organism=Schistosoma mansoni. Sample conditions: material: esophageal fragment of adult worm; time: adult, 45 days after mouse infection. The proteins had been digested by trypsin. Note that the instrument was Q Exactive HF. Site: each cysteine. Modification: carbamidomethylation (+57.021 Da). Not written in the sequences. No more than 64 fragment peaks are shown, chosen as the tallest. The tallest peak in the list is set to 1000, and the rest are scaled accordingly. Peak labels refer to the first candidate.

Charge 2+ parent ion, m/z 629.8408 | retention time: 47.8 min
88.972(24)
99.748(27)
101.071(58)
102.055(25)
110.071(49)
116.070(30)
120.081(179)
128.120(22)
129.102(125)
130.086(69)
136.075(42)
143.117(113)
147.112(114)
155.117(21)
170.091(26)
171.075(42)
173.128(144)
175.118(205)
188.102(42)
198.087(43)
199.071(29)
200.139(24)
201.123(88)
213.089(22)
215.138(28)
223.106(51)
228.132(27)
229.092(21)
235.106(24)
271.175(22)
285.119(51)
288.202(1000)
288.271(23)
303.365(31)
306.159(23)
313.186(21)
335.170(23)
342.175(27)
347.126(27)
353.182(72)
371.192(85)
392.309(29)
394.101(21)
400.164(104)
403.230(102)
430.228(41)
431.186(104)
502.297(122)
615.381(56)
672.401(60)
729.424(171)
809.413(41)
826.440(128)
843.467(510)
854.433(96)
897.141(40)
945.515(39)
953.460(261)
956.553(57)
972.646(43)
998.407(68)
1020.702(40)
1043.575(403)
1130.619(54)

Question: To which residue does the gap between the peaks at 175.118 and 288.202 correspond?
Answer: The gap is 113.084, which matches leucine or isoleucine (L/I), residue mass 113.084.

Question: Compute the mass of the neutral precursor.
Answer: Using (m/z − 1.00728) × 2, the mass is 1257.667 Da.

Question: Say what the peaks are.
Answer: a1 101.071; int SI-CO 173.128; y1 175.118; a2 188.102; b2-H2O 198.087; b2-NH3 199.071; int IN-CO 200.139; int SI 201.123; int IN 228.132; int NN 229.092; y2-NH3 271.175; b3-H2O 285.119; y2 288.202; int INN 342.175; y3 403.230; y4 502.297; y5 615.381; y6 729.424; y7-NH3 826.440; y7 843.467; b9-H2O 953.460; y8 956.553; y9 1043.575; y10 1130.619

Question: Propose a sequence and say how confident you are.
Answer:
1. QSSINNIVDIR, probability 0.99